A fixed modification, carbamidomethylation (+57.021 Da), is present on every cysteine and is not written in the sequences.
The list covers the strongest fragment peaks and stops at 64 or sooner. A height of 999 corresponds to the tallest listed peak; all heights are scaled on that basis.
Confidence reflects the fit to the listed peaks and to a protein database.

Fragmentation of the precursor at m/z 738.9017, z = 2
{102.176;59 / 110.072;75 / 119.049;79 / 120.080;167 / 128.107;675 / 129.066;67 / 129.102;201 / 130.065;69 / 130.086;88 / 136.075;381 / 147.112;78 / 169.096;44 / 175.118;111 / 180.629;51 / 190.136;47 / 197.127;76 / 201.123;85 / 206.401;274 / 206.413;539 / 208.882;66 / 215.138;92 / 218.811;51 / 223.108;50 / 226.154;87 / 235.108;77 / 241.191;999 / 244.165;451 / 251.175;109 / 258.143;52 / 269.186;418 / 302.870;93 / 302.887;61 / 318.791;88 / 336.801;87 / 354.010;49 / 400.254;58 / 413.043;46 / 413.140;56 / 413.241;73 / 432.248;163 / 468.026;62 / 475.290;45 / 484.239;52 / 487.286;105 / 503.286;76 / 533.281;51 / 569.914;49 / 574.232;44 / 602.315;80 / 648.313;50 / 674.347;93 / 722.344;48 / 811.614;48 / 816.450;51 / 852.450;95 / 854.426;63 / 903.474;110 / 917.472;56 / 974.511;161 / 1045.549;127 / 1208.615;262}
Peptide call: (ac)-LIYAASTLDSGVPK
Match confidence: moderate
Alternative assignments: n/a
Annotation:
- 147.112: y(1) +K
- 244.165: y(2) +P
- 400.254: y(4) +GV
- 487.286: y(5) +S
- 602.315: y(6) +D
- 816.450: y(8) +TL
- 903.474: y(9) +S
- 974.511: y(10) +A
- 1045.549: y(11) +A
- 1208.615: y(12) +Y
- 269.186: b(2) +(ac)-LI
- 432.248: b(3) +Y
- 503.286: b(4) +A
- 129.102: y(1)-18
- 130.086: y(1)-17
- 226.154: y(2)-18
- 251.175: b(2)-18
- 128.107: a(1)
- 241.191: a(2)
- 475.290: a(4)
- 197.127: int VP
- 215.138: int TL
- 235.108: int YA
- 136.075: imm. Y

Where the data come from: Sample organism: Mus musculus. Conditions of this sample: genotype: wild type; treatment: IgG control pull-down. The digesting enzyme was trypsin. Recorded with HCD fragmentation (instrument: Q Exactive).